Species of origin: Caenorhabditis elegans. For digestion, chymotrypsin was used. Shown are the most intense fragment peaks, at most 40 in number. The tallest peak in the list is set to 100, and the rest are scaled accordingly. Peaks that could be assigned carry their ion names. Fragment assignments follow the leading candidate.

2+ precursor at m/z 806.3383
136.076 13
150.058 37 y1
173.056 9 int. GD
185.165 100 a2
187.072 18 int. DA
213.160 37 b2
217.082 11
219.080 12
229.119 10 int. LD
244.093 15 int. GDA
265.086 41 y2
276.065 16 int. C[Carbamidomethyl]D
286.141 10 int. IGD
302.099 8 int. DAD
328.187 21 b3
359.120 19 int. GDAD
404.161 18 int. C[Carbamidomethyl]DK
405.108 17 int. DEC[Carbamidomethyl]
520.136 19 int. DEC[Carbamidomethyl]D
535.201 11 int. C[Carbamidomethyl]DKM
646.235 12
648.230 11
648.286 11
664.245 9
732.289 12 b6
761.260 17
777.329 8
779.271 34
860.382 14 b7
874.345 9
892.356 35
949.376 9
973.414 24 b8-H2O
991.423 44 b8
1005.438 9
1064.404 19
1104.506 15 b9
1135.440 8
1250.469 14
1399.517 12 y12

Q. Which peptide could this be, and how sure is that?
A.
* VLDEC[Carbamidomethyl]DKMIGDADM, 0.99

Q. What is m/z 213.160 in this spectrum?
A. What appears at m/z 213.160 is b2, namely the first 2 residues (VL), charge 1+.

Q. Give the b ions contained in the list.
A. b2, b3, b6, b7, b8 and b9.

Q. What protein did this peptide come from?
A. Spliceosome RNA helicase DDX39B homolog (hel-1, Q18212), residues 190 to 203.

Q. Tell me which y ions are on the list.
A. y1, y2 and y12.